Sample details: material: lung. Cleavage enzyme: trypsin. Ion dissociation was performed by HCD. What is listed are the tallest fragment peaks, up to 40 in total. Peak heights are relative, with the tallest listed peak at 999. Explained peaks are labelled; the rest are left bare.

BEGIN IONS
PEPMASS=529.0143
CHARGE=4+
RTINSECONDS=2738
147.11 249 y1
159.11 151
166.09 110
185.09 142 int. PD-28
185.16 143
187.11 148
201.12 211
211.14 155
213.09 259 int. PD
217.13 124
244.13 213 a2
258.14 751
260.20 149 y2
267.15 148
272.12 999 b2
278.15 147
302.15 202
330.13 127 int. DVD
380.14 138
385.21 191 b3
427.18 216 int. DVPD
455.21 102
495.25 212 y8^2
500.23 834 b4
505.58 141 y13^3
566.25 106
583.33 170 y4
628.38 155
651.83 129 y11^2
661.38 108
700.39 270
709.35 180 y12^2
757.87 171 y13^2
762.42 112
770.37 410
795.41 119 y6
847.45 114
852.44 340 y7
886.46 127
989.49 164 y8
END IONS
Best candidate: (+57.02)-VDIDVPDVDVHGPDWHLK, leaning, 75%; alternatively another sequence or form, doubtful, 25%